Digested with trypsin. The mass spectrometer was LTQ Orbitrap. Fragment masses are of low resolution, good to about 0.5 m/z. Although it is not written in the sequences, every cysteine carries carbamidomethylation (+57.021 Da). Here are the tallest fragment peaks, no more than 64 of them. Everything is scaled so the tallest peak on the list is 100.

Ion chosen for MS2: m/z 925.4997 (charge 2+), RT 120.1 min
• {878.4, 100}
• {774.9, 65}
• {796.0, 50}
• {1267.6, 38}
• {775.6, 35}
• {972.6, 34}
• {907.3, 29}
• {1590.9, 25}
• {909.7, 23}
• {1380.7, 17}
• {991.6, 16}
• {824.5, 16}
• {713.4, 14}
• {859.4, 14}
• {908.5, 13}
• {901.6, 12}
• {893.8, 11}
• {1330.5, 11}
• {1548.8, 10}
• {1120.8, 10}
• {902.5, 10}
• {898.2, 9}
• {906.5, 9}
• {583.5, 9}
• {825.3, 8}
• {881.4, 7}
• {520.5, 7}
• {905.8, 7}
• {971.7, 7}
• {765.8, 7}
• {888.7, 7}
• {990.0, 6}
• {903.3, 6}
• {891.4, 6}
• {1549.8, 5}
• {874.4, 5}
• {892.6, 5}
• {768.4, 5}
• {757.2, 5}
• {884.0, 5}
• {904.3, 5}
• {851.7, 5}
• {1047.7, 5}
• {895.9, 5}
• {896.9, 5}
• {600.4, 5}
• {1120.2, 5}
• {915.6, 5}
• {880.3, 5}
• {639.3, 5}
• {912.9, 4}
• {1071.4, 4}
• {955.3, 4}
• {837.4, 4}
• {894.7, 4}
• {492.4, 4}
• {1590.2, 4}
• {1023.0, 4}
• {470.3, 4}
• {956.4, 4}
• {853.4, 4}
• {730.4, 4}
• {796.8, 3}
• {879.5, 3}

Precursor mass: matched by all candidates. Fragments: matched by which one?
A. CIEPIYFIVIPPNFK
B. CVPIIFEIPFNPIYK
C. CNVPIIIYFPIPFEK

B, that is, CVPIIFEIPFNPIYK. How many b and y ions does each candidate match? 0 for A, 14 for B and 4 for C.

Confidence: almost certain
Peak annotations: {"y4": 520.5, "y7": 878.4, "y8": 991.6, "y9": 1120.8, "y10": 1267.6, "y11": 1380.7, "y13": 1590.9, "y13++": 796.0, "b4": 470.3, "b5": 583.5, "b6": 730.4, "b7": 859.4, "b8": 972.6, "b11": 1330.5, "y7 13C": 879.5}